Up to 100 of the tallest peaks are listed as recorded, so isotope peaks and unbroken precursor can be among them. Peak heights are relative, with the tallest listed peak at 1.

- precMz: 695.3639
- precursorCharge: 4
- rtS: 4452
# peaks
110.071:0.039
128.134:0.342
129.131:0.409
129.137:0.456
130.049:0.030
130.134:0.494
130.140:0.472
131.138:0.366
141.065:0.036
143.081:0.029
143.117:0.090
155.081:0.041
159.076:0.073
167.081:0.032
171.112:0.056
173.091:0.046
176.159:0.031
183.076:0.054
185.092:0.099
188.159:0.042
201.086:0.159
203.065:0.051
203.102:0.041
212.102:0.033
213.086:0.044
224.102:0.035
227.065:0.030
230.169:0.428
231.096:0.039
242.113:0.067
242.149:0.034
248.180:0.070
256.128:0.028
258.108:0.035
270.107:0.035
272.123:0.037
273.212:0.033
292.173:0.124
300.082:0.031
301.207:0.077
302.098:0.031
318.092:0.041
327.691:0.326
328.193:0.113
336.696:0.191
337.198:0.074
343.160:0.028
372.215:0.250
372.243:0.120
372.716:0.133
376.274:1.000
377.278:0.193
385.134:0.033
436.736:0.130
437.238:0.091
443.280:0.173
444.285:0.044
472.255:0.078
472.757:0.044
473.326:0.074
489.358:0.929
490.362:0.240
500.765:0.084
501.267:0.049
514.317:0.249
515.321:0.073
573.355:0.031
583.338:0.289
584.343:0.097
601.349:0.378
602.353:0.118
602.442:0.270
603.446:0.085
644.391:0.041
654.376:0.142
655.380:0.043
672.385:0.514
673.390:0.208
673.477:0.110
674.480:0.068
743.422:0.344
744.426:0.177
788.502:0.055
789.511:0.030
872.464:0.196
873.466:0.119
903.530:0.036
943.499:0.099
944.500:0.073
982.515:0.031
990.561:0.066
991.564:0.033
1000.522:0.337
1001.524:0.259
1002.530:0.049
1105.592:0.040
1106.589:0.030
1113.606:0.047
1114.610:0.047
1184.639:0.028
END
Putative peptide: [TMT6plex]-AAAASAAEAGIATTGTEDSDDALLK[TMT6plex]
Match probability: 99%
PTMs: a TMT 6/10/11-plex tag on the N-terminus and a TMT 6/10/11-plex tag on K25 | Formula: C111[13C]8H198N28[15N]2O45 | Theoretical neutral mass: 2777.4336 Da | Error: -2.6 ppm | Matched intensity: 84% | Backbone bonds with an ion: 20 of 24 | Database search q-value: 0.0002
Interpreted peaks: 376.27 y1 | 489.36 y2 | 602.44 y3 | 673.48 y4 | 788.50 y5 | 903.53 y6 | 990.56 y7 | 1105.59 y8 | 301.21 b1 | 372.24 b2 | 443.28 b3 | 514.32 b4 | 601.35 b5 | 672.39 b6 | 743.42 b7 | 872.46 b8 | 943.50 b9 | 1000.52 b10 | 1113.61 b11 | 1184.64 b12 | 583.34 b5-H2O | 654.38 b6-H2O | 982.52 b10-H2O | 273.21 a1 | 573.36 a5 | 644.39 a6 | 141.07 internal-AS-H2O | 143.08 internal-AA | 143.12 internal-GI-CO | 155.08 internal-AT-H2O | 159.08 internal-AS | 171.11 internal-GI | 173.09 internal-AT | 183.08 internal-AE-H2O | 185.09 internal-TT-H2O | 201.09 internal-AE | 203.07 internal-DS | 203.10 internal-TT | 213.09 internal-TE-H2O | 231.10 internal-TE | 242.15 internal-AGI | 258.11 internal-EAG | 272.12 internal-AAE | 300.08 internal-DSD-H2O | 302.10 internal-DDA | 318.09 internal-DSD | 343.16 internal-AAEA | 230.17 whole tag | 128.13 reporter | 129.13 reporter | 129.14 reporter | 130.13 reporter | 130.14 reporter | 131.14 reporter | 377.28 y1 iso1 | 444.29 b3 iso1 | 490.36 y2 iso1 | 515.32 b4 iso1 | 584.34 b5-H2O iso1 | 602.35 b5 iso1 | 603.45 y3 iso1 | 655.38 b6-H2O iso1 | 673.39 b6 iso1 | 674.48 y4 iso1 | 744.43 b7 iso1 | 789.51 y5 iso1 | 873.47 b8 iso1 | 944.50 b9 iso1 | 991.56 y7 iso1 | 1001.52 b10 iso1 | 1002.53 b10 iso2 | 1106.59 y8 iso1 | 1114.61 b11 iso1

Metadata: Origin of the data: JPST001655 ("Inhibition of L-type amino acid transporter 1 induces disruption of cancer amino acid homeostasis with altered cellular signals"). The sample derives from Homo sapiens. Experimental condition: material: biliary tract cancer cells; strain: KKU-213; time: 30 min; extract: Fe(III)-IMAC phosphopeptide enrichment. Proteolytic enzyme: trypsin. MS instrument: Q Exactive.